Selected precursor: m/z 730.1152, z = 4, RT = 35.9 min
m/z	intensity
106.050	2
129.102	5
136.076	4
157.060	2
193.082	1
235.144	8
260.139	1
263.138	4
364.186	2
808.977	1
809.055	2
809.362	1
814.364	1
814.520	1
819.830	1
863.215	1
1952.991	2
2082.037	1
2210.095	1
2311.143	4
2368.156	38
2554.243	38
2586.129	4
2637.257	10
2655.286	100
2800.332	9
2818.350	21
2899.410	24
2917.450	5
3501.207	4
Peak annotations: 1952.991 y16, 2082.037 y17 +E, 2210.095 y18 +Q, 2311.143 y19 +T, 2368.156 y20 +G, 2554.243 y21 +W, 2655.286 y22 +T, 2818.350 y23 +Y, 263.138 b2 +VY, 364.186 b3 +T, 2637.257 y22-H2O, 2800.332 y23-H2O, 235.144 a2, 136.076 immonium Y
Sequence: VYTWGTQEFEKSKRKNPAAYENDR - very likely, 90%
Molecular formula: C129H193N37O41 | Monoisotopic mass: 2916.4155 Da | Error: +5.6 ppm | Intensity explained: 81% | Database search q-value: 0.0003 | Observed mass: 2916.432 Da | Stretches of unproven order: F9-R24

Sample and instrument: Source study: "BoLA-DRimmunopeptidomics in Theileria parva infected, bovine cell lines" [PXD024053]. Sample species: Bos taurus. Immunopeptidomics of Theileria parva-infected bovine lymphocyte cell lines with defined BoLA genotypes, to identify parasite peptides presented by BoLA-I and BoLA-DR as candidate T-cell antigens. These runs hold BoLA-DR (ILA-21) eluted peptides from individual cell lines, split into pooled odd and even HPLC fractions. Proteolytic digestion was not part of the sample preparation.